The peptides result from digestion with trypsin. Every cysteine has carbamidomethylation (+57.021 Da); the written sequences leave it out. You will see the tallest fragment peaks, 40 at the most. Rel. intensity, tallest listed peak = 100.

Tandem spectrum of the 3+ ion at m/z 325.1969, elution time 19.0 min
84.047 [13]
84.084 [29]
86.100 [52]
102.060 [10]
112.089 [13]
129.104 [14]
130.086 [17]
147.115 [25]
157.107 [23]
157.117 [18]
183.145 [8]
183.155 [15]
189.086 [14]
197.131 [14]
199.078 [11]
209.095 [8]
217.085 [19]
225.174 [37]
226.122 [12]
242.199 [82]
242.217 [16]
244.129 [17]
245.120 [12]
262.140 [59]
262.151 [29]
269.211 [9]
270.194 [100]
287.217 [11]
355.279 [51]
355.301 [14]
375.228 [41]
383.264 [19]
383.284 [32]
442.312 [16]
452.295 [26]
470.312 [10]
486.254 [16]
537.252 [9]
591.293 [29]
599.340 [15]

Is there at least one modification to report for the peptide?
No reportable modification.

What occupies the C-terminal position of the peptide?
That is lysine (K).

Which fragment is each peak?
147.115 [y1]; 262.140 [y2]; 375.228 [y3]; 591.293 [y5]; 270.194 [b2]; 383.284 [b3]; 470.312 [b4]; 599.340 [b5]; 129.104 [y1-H2O]; 130.086 [y1-NH3]; 244.129 [y2-H2O]; 486.254 [y4-H2O]; 452.295 [b4-H2O]; 242.199 [a2]; 355.279 [a3]; 189.086 [int(SE-CO)]; 217.085 [int(SE)]; 86.100 [immonium L/I]; 112.089 [immonium R-NH3]

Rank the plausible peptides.
- RIISEIDK (99%)